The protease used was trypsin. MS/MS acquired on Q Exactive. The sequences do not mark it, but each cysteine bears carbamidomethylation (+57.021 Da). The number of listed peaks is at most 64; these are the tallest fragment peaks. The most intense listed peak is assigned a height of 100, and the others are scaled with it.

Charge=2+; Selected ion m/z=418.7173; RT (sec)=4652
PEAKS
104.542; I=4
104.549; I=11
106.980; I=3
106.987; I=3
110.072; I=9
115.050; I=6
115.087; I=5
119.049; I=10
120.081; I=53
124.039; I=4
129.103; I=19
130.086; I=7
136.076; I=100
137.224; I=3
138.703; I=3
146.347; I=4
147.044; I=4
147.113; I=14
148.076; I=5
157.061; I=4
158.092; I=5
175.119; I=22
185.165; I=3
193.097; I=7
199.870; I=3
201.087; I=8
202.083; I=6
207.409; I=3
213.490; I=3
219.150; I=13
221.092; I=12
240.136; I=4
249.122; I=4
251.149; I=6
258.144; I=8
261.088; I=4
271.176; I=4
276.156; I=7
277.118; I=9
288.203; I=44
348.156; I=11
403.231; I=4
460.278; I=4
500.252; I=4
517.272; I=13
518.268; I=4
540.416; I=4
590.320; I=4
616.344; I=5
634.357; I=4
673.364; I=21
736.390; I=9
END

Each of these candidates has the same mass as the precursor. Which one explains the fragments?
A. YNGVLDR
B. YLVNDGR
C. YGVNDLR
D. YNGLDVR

C (YGVNDLR).

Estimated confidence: 99%
Annotation: 136.08 -> immonium Y, 288.20 -> y2, 175.12 -> y1, 673.36 -> y6, 517.27 -> y4, 221.09 -> b2, 193.10 -> a2, 158.09 -> y1-NH3, 616.34 -> y5, 500.25 -> y4-NH3, 403.23 -> y3, 271.18 -> y2-NH3